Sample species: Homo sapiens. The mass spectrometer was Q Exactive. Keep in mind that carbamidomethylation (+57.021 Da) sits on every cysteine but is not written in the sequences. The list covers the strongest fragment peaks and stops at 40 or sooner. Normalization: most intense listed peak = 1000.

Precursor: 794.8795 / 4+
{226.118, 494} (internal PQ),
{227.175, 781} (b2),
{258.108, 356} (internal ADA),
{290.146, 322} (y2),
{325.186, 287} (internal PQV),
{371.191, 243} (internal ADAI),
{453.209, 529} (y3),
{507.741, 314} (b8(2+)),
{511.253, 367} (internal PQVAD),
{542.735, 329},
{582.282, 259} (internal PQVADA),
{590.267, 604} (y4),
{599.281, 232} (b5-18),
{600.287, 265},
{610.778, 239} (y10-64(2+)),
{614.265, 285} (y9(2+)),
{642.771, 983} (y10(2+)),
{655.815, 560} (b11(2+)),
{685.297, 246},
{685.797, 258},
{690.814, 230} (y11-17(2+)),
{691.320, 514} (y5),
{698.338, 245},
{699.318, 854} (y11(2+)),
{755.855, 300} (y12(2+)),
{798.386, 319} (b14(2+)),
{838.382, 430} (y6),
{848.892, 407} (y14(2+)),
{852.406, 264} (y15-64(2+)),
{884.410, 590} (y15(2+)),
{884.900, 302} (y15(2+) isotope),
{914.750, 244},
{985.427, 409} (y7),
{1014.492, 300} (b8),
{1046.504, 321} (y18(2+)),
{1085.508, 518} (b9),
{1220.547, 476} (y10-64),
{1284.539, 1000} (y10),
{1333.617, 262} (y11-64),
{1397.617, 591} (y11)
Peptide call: LLEM[Oxidation]NLM[Oxidation]HAPQVADAILGNQM[Oxidation]FTHYDR (confident, 99%)
PTMs: oxidation on M4, oxidation on M7 and oxidation on M21 | Bonds covered: 17 of 26 | Protein match: Clathrin heavy chain 1 (CLTC, Q00610) | Species: Homo sapiens | Precursor neutral mass: 3175.489 Da | Order not shown by the fragments: E3-H8, P10-Q11, N19-Q20, D26-R27